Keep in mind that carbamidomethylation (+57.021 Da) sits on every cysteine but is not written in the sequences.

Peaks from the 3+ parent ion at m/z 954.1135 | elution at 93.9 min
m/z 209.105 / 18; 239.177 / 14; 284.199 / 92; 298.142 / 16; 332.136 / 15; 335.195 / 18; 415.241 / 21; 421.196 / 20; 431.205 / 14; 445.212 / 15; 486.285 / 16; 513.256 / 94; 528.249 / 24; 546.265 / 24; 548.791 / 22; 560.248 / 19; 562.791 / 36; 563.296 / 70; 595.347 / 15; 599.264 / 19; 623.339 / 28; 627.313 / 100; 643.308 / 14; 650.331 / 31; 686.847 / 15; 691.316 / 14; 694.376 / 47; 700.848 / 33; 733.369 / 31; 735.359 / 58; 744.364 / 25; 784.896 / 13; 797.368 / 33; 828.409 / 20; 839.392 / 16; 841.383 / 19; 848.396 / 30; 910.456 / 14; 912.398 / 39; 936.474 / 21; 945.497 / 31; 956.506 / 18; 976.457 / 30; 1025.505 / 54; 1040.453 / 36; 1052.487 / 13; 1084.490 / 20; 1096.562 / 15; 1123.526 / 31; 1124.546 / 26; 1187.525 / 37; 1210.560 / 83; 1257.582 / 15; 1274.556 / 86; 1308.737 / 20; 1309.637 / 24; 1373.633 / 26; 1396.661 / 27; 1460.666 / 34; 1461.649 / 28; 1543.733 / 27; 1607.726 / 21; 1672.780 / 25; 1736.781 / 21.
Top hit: AIVMAHAPD[-18.0106]HVEFSVSFQDM[+15.9949]SPQYR
Assignment confidence: strong
Modifications: dehydration on D9 and oxidation on M20
Calculated monoisotopic mass: 2859.3109 Da
Matched intensity: 74%
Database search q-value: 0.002
Observed mass: 2859.319 Da
Order not fixed by the main ion series: A1-V3, A5-H6, P8-H10, P22-R25
Peak identities: AH internal at 209.105 | b3+ at 284.199 | PD[-18.0106]H internal at 332.136 | b4+ at 415.241 | PD[-18.0106]HV internal at 431.205 | b10++ at 513.256 | PD[-18.0106]HVE internal at 560.248 | b11++ at 562.791 | y4+ at 563.296 | a6+ at 595.347 | b6+ at 623.339 | b12++ at 627.313 | y5+ at 650.331 | b7+ at 694.376 | b13++ at 700.848 | y6-CH4SO+ at 733.369 | b14-H2O++ at 735.359 | b14++ at 744.364 | b15-H2O++ at 784.896 | y6+ at 797.368 | b16-H2O++ at 828.409 | y7-CH4SO+ at 848.396 | y7+ at 912.398 | y8-CH4SO+ at 976.457 | b10+ at 1025.505 | y8+ at 1040.453 | y9-CH4SO+ at 1123.526 | y9+ at 1187.525 | y10-CH4SO+ at 1210.560 | y10+ at 1274.556 | y11+ at 1373.633 | y12-CH4SO+ at 1396.661 | y12+ at 1460.666 | y13-CH4SO+ at 1543.733 | y13+ at 1607.726 | y14-CH4SO+ at 1672.780 | y14+ at 1736.781

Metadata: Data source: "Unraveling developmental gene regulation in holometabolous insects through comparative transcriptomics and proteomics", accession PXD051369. The sample comes from Bombyx mori. Experimental condition: material: whole animal; time: egg, freshly laid (white); stage: egg. Proteins were digested with trypsin. MS instrument: Orbitrap Exploris 480 | fragmentation: HCD.